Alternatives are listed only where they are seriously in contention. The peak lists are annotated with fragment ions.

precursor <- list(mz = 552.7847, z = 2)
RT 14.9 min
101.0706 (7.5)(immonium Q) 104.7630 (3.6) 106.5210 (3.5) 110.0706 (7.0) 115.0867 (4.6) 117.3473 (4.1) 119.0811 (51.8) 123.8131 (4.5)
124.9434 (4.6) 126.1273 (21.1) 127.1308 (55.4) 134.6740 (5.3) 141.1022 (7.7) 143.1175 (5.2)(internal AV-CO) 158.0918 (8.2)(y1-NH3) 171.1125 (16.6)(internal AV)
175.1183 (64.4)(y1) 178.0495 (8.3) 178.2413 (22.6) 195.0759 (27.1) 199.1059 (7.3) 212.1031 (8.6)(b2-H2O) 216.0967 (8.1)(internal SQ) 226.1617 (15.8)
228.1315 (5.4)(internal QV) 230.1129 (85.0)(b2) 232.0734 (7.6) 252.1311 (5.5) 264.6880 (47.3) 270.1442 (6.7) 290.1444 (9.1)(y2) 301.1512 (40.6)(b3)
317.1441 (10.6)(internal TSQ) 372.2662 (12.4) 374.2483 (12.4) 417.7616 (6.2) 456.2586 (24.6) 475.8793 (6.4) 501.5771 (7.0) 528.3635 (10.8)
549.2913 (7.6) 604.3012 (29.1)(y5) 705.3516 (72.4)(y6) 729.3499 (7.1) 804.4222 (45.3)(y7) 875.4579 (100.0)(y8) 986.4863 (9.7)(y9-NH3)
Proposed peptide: TQAVTSQVDR
ID confidence: almost certain
Modifications: none
Monoisotopic mass: 1103.5571 Da
Precursor mass error: -2.0 ppm
Matched intensity: 56%
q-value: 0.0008

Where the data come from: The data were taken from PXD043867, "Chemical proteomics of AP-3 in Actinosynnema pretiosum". Species of origin: Actinosynnema pretiosum. Experimental condition: strain: ATCC 31280; material: mycelium cell lysate; genotype: wild type; extract: photoaffinity probe pull-down, streptavidin enrichment; tmt mix: dead-YNE control probe (126) and QG-YNE AP-3 probe (127). Proteins were proteolysed with trypsin. Mass spectrometer Orbitrap Fusion Lumos, fragmentation HCD.